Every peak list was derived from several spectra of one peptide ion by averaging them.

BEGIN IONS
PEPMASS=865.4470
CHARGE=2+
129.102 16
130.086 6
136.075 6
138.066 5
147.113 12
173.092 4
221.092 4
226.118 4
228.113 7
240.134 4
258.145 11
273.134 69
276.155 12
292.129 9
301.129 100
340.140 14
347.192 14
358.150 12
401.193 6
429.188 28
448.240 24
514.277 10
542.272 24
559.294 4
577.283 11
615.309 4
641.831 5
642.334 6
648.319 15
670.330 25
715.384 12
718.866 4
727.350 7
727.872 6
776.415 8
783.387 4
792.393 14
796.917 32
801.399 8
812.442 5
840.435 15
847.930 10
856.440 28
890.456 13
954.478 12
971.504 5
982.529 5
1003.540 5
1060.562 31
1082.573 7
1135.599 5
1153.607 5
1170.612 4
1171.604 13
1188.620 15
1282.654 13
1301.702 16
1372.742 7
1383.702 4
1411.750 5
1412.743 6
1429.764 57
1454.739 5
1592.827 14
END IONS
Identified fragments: 147.11 -> y1, 276.16 -> y2, 347.19 -> y3, 448.24 -> y4, 577.28 -> y5, 648.32 -> y6, 776.42 -> y7, 890.46 -> y8, 1003.54 -> y9, 1060.56 -> y10, 1188.62 -> y11, 1301.70 -> y12, 1372.74 -> y13, 1429.76 -> y14, 715.38 -> y14^2, 1592.83 -> y15, 796.92 -> y15^2, 301.13 -> b2, 358.15 -> b3, 429.19 -> b4, 542.27 -> b5, 670.33 -> b6, 727.35 -> b7, 840.44 -> b8, 954.48 -> b9, 1082.57 -> b10, 1153.61 -> b11, 1282.65 -> b12, 641.83 -> b12^2, 1383.70 -> b13, 1454.74 -> b14, 727.87 -> b14^2, 792.39 -> b15^2, 129.10 -> y1-H2O, 130.09 -> y1-NH3, 258.15 -> y2-H2O, 1170.61 -> y11-H2O, 1171.60 -> y11-NH3, 1411.75 -> y14-H2O, 1412.74 -> y14-NH3, 340.14 -> b3-H2O, 1135.60 -> b11-H2O, 718.87 -> b14-H2O^2, 783.39 -> b15-H2O^2, 273.13 -> a2, 401.19 -> a4, 514.28 -> a5, 642.33 -> a6, 812.44 -> a8, 856.44 -> precursor-H2O^2, 173.09 -> TA internal, 221.09 -> YG internal, 292.13 -> YGA internal, 136.08 -> imm(Y)
Ranking: {"HYGALQGLNKAETAEK": "99%"}
Mods: none
Molecular formula: C75H120N22O25
Calculated monoisotopic mass: 1728.8795 Da

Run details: Material from Escherichia coli was analysed. Fragmentation technique: HCD.